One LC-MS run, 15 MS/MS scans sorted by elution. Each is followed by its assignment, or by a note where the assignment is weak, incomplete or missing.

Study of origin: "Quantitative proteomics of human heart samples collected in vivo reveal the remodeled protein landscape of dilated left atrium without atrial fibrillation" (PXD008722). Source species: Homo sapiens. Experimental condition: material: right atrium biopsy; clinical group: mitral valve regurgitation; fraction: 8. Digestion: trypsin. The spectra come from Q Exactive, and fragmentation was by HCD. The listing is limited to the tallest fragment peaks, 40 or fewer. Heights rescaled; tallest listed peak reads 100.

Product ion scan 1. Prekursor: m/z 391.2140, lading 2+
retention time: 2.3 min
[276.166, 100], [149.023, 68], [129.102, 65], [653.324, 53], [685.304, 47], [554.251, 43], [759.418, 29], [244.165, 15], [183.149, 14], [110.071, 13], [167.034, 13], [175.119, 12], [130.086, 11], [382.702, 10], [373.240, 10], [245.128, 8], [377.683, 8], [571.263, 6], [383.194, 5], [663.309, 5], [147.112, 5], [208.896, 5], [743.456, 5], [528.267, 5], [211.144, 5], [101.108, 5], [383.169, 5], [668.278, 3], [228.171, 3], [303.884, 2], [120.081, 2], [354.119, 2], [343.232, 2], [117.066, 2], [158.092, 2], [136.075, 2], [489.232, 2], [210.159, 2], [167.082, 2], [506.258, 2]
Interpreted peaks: none
First choice: not identified

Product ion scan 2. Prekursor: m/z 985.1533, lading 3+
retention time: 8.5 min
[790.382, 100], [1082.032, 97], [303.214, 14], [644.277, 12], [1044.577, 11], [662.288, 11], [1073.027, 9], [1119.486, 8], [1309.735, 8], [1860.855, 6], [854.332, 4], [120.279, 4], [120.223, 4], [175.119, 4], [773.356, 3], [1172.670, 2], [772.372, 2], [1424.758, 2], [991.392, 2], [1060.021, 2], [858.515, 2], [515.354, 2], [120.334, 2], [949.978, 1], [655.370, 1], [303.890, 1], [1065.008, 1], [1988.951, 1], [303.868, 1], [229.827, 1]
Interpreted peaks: none
First choice: unidentified

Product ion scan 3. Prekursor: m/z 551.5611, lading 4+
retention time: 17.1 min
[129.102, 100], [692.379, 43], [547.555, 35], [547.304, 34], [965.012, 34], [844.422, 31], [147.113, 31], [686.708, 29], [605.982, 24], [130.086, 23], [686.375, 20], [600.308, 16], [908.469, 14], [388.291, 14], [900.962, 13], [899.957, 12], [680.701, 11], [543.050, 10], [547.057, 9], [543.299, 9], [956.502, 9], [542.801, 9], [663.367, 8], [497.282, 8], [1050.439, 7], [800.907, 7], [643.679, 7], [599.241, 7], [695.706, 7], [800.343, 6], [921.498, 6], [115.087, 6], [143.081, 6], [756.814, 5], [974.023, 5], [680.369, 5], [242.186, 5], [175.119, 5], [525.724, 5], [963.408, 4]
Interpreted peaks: none
First choice: unassigned

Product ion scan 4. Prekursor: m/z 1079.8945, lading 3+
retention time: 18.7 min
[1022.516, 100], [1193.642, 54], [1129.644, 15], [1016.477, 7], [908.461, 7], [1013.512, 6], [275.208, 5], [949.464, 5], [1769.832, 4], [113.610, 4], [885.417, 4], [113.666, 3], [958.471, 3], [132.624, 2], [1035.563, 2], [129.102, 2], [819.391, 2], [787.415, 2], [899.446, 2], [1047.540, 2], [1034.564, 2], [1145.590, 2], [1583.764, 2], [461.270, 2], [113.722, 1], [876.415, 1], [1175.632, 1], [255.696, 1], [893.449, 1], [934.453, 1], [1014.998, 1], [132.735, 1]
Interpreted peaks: none
First choice: none found

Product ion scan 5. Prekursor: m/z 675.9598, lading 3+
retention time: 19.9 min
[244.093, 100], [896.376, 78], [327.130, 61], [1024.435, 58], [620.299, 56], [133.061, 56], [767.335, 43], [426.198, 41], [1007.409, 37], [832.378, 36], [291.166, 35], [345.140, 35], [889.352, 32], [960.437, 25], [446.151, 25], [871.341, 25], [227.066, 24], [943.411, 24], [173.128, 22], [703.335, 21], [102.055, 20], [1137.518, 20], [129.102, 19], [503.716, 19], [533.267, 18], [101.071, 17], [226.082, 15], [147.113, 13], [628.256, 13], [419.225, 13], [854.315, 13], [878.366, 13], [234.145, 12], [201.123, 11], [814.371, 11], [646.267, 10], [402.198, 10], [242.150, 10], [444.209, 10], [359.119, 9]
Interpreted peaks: none
First choice: no peptide assigned

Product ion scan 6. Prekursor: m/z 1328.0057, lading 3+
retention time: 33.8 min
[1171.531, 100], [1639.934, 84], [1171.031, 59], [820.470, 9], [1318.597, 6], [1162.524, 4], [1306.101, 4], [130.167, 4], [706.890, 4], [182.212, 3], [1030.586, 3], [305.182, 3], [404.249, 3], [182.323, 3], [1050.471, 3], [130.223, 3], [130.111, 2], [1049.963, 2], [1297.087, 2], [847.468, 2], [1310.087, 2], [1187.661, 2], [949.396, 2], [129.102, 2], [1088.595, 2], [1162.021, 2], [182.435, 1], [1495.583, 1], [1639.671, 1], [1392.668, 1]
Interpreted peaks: none
First choice: no peptide assigned

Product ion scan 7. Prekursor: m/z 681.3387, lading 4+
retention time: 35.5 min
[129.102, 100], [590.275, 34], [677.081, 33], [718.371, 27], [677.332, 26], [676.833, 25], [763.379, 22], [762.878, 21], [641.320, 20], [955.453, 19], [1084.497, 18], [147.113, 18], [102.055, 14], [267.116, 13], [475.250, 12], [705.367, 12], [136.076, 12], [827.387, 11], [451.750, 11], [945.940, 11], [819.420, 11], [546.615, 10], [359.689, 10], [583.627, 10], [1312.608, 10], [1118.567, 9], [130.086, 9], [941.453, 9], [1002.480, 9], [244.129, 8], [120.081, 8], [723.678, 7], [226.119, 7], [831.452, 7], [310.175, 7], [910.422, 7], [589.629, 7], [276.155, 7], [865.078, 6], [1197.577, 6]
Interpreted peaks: none
First choice: no peptide assigned

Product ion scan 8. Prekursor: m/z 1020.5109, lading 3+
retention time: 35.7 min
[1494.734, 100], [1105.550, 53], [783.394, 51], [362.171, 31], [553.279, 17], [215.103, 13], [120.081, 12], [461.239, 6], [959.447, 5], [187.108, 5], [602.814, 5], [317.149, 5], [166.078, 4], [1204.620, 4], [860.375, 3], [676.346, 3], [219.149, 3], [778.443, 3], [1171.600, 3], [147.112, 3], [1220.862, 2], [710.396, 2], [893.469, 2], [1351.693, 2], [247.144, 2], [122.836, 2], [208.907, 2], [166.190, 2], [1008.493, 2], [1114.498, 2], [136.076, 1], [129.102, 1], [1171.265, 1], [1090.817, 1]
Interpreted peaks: none
First choice: none found

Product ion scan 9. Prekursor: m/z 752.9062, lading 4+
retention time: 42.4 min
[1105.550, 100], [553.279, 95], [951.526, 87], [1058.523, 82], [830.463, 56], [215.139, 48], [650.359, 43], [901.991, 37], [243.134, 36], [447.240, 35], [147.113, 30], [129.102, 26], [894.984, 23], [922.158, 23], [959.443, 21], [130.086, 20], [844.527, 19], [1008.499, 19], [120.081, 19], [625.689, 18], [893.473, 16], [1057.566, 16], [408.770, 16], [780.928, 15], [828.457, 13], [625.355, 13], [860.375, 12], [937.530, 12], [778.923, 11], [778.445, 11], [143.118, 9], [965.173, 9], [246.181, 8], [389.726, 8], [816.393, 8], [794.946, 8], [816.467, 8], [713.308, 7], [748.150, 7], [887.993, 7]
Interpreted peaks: none
First choice: none found

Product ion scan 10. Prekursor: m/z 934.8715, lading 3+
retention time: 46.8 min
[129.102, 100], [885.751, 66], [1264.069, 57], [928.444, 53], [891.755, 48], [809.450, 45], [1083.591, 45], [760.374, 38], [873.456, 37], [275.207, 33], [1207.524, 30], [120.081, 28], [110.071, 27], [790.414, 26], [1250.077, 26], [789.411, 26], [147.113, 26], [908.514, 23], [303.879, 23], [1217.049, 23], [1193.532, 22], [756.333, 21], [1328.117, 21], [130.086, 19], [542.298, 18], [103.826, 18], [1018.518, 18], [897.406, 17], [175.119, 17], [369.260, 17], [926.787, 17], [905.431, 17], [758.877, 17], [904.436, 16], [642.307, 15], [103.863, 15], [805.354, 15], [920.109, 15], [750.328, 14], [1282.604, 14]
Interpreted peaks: none
First choice: no peptide assigned

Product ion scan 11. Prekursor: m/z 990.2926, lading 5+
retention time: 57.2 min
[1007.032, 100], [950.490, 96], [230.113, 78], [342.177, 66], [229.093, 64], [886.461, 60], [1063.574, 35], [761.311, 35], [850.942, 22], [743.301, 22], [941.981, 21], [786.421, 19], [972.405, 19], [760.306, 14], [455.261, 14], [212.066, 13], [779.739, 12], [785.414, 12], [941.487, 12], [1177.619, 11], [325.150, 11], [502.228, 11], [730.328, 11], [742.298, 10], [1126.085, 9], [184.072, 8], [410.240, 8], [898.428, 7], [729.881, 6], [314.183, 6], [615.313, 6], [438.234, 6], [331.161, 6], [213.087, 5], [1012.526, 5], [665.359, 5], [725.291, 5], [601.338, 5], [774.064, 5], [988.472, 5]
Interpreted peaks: none
First choice: no confident match

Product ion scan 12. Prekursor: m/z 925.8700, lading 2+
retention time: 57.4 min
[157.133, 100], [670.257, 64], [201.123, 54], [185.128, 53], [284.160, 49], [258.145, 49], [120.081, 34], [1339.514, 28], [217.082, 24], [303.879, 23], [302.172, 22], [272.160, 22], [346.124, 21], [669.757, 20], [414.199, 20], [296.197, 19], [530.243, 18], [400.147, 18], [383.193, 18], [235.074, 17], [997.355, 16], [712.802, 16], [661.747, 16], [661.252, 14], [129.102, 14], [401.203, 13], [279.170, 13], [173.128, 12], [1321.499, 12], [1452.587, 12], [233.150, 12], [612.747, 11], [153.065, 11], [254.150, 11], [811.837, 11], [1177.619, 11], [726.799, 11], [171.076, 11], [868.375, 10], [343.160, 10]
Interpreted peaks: none
First choice: unassigned

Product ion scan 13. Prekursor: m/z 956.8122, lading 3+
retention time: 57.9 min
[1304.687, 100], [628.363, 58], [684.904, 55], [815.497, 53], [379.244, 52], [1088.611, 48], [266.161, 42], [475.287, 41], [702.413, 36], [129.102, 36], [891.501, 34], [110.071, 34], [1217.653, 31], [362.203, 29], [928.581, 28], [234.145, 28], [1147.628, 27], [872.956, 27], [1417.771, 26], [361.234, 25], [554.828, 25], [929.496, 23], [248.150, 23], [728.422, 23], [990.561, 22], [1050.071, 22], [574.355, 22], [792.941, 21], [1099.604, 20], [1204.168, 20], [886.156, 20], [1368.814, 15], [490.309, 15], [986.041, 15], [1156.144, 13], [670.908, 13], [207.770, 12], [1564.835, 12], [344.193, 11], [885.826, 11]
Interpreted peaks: none
First choice: no reliable match

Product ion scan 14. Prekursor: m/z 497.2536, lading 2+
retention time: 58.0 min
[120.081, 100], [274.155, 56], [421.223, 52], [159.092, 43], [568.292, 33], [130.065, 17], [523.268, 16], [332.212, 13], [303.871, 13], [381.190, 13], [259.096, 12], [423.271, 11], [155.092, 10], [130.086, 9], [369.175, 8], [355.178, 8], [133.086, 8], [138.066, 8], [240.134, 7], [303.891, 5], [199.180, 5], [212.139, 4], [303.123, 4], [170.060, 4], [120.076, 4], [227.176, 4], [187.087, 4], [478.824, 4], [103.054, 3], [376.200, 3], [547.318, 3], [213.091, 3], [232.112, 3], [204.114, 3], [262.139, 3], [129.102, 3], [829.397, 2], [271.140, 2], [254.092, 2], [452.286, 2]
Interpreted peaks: none
First choice: not identified

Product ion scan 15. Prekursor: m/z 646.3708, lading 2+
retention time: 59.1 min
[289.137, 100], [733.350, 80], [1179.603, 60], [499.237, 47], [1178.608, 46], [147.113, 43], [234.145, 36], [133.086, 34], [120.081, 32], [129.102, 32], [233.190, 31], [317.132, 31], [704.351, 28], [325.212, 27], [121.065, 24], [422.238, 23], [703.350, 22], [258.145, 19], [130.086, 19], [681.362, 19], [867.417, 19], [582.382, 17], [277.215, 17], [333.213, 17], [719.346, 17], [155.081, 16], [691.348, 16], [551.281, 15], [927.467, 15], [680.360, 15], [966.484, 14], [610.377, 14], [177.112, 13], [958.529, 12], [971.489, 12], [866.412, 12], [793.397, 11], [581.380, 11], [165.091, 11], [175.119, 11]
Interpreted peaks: none
First choice: unknown